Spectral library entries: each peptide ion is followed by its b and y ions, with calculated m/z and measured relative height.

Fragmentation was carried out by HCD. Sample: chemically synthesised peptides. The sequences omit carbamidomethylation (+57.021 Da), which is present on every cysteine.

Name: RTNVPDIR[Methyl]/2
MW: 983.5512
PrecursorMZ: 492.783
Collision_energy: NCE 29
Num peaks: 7
189.1346 5 y1
302.2187 100 y2
471.2674 2 b4
514.2984 1 y4
683.3471 92 b6
796.4312 2 b7
828.4574 2 y7

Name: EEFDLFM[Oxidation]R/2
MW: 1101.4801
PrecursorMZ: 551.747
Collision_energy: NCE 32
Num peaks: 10
175.1190 23 y1
259.0925 40 b2
291.6570 3 y4²⁺
322.1544 39 y2
422.7047 5 y6²⁺
469.2228 100 y3
582.3068 83 y4
697.3338 94 y5
844.4022 60 y6
973.4448 4 y7

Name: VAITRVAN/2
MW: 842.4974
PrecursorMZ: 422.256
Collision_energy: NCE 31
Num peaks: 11
133.0608 12 y1
171.1128 32 b2
204.0979 3 y2
337.2032 3 y6²⁺
459.2674 8 y4
541.3456 13 b5
560.3151 61 y5
640.4141 4 b6
673.3992 100 y6
711.4512 4 b7
744.4363 67 y7

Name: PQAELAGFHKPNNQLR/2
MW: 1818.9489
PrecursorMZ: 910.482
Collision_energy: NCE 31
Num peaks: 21
175.1190 16 y1
226.1186 24 b2
297.1557 19 b3
426.1983 33 b4
539.2824 13 b5
610.3195 12 b6
667.3409 5 b7
697.8862 5 y12²⁺
741.4002 100 y6
762.4075 5 y13²⁺
797.9261 24 y14²⁺
814.4094 5 b8
869.4952 37 y7
951.4683 24 b9
1006.5541 43 y8
1079.5632 48 b10
1153.6226 5 y9
1210.6439 41 y10
1281.6810 26 y11
1394.7651 16 y12
1594.8448 4 y14

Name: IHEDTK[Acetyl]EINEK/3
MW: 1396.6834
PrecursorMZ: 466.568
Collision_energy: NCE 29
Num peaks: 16
147.1128 13 y1
251.1503 43 b2
276.1554 16 y2
380.1928 21 b3
383.6901 4 b6²⁺
390.1983 45 y3
401.7189 10 y6²⁺
448.2114 1 b7²⁺
452.2427 3 y7²⁺
495.2198 26 b4
503.2824 54 y4
596.2675 24 b5
632.3250 100 y5
766.3730 12 b6
802.4305 5 y6
895.4156 11 b7

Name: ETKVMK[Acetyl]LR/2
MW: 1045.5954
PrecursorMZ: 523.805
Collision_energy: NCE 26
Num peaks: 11
175.1190 13 y1
231.0975 2 b2
288.2030 10 y2
359.1925 7 b3
408.7598 53 y6²⁺
458.2609 6 b4
458.3085 19 y3
459.2837 49 y7²⁺
589.3490 100 y4
688.4174 78 y5
816.5124 18 y6

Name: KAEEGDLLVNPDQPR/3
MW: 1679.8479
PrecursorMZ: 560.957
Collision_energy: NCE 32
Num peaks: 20
175.1190 5 y1
200.1394 5 b2
272.1717 11 y2
306.6586 40 y5²⁺
329.1819 3 b3
363.6801 7 y6²⁺
372.1821 2 b7²⁺
400.2303 32 y3
428.7242 1 b8²⁺
458.2245 2 b4
515.2460 14 b5
612.3100 100 y5
630.2729 22 b6
726.3529 75 y6
743.3570 67 b7
825.4213 20 y7
856.4411 76 b8
938.5054 2 y8
955.5095 14 b9
1069.5524 3 b10

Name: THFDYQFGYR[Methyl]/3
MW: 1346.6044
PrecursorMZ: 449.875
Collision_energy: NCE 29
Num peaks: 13
189.1346 26 y1
239.1139 49 b2
251.1082 2 b4²⁺
278.6476 4 y4²⁺
332.6399 1 b5²⁺
352.1979 15 y2
386.1823 18 b3
409.2194 100 y3
501.2092 71 b4
556.2878 99 y4
664.2725 28 b5
684.3464 4 y5
792.3311 13 b6

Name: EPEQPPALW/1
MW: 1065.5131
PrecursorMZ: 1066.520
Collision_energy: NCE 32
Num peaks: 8
205.0972 1 y1
227.1026 3 b2
318.1812 3 y2
484.2038 3 b4
486.2711 5 y4
581.2566 3 b5
583.3239 100 y5
862.4305 3 b8

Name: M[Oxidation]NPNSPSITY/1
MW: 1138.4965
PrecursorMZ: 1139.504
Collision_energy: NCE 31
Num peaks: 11
262.0856 94 b2
283.1288 16 y2
359.1384 18 b3
473.1813 26 b4
560.2133 64 b5
580.2977 100 y5
667.3297 26 y6
744.2981 7 b7
857.3822 15 b8
878.4254 66 y8
958.4299 10 b9

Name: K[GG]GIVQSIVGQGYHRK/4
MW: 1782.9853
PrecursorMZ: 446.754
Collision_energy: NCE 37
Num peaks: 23
147.1128 10 y1
220.6400 3 y3²⁺
300.1666 22 b2
302.1717 2 y4²⁺
303.2139 15 y2
330.6824 8 y5²⁺
394.7117 6 y6²⁺
413.2507 100 b3
423.2225 56 y7²⁺
440.2728 24 y3
472.7567 49 y8²⁺
512.3191 41 b4
572.8147 11 y10²⁺
603.3362 13 y4
640.3777 7 b5
660.3576 63 y5
727.4097 10 b6
788.4162 12 y6
840.4938 2 b7
845.4377 79 y7
944.5061 32 y8
1057.5901 4 y9
1144.6222 3 y10

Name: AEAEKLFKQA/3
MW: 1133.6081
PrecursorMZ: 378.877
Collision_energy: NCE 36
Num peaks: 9
201.0870 100 b2
218.1135 26 y2
272.1241 3 b3
346.2085 26 y3
367.7316 8 y6²⁺
432.2529 2 y7²⁺
493.2769 11 y4
606.3610 7 y5
734.4559 8 y6